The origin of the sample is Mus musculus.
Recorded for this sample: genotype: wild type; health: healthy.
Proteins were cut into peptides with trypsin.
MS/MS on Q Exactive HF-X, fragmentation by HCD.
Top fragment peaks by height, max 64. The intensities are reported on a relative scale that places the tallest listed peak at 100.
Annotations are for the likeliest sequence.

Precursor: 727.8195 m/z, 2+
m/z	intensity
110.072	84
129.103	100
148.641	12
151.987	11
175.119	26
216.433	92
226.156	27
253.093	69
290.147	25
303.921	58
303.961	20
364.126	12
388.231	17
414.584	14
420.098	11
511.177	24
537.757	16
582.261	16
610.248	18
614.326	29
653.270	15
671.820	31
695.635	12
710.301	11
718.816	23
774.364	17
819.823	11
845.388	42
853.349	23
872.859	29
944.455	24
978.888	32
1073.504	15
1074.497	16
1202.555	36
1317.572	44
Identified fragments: 110.072 is H immonium; 253.093 is b2; 1317.572 is y12; 845.388 is y8; 1202.555 is y11; 614.326 is y6; 175.119 is y1; 511.177 is b4; 944.455 is y9; 718.816 is prec-H2O²⁺; 610.248 is b5; 774.364 is y7; 388.231 is y4; 1073.504 is y10; 364.126 is b3-H2O
Assignment: HDEEVAC[+57.0215]PEGGVR (0.99)
Modified residues: carbamidomethylation on C7; Calculated monoisotopic mass: 1453.6256 Da; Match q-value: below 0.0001; Protein's organism: Mus musculus; Measured neutral mass: 1453.624 Da; Order not shown by the fragments: P8-E9, G10-V12